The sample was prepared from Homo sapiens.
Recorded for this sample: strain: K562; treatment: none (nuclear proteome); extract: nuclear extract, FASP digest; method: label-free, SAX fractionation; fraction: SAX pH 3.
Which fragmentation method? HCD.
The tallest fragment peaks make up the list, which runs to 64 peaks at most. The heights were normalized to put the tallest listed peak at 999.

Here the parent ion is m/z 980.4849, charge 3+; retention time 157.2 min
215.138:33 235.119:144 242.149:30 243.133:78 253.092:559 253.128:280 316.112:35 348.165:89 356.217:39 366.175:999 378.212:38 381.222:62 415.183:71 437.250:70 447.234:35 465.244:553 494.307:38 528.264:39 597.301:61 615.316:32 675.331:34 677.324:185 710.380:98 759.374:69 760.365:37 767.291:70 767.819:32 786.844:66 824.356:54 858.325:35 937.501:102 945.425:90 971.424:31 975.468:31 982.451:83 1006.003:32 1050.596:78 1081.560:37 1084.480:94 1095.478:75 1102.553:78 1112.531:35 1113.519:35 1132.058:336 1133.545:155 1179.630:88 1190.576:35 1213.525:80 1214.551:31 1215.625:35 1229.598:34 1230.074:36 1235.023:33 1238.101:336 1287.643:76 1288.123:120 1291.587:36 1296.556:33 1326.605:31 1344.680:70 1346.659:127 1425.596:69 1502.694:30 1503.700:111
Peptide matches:
  DHLVPDPGC(cam)HYDQLIEINLSELKPH: 99%
PTMs: carbamidomethylation on C9
Molecular formula: C130H199N35O41S
Precursor error: +1.5 ppm
Bond coverage: 13 of 24
Protein: Aconitate hydratase, mitochondrial (ACO2, Q99798)
Protein positions: 324-348
Species: Homo sapiens
Order not fixed by the main ion series: D1-H2, P5-D6, P7-Q13, N18-L19, S20-E21, P24-H25
Assignments: internal IE-CO (215.138), y2-H2O (235.119), internal QL (242.149), internal IE (243.133), b2 (253.092), y2 (253.128), b3-H2O (348.165), internal LIE (356.217), b3 (366.175), y3 (381.222), a4 (437.250), b4-H2O (447.234), b4 (465.244), y4 (494.307), b6 (677.324), y6 (710.380), b13²⁺ (767.819), b14²⁺ (824.356), y8 (937.501), b16²⁺ (945.425), y9 (1050.596), y19²⁺ (1132.058), y10 (1179.630), b21-H2O²⁺ (1214.551), y21-NH3²⁺ (1229.598), y21²⁺ (1238.101), y22²⁺ (1287.643)